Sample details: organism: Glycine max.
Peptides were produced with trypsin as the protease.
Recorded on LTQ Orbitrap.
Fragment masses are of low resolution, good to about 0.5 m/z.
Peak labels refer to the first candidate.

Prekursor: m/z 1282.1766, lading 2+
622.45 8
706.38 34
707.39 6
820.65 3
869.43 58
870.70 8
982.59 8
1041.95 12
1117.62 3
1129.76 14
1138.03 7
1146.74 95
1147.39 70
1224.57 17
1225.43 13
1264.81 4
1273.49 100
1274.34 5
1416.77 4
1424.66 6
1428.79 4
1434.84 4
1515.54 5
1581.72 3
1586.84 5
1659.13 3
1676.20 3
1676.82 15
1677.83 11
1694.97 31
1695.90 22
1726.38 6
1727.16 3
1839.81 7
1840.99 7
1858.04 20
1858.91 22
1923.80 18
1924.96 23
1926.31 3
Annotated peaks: 706.38: y6, 869.43: y7 +Y, 982.59: y8 +I, 1129.76: y9 +F, 1428.79: y11 +WL, 1041.95: y18 2+, 1146.74: y20 2+ +PI, 1434.84: b14, 1694.97: b16 +FI, 1858.04: b17 +Y, 622.45: b7-H2O, 820.65: b9-H2O, 1117.62: b12-H2O, 1416.77: b14-H2O, 1676.82: b16-H2O, 1224.57: y22 2+ or y10-H2O, 1273.49: p-H2O 2+, 707.39: y6 13C, 1677.83: b16-H2O 13C, 1695.90: b16 13C, 1858.91: b17 13C
Peptide call: N[Deamidated]GVPIGTPTPLSWLFIYPEGIYK
Assignment confidence: 80%
Close rivals: -
Neutral mass: 2562.339 Da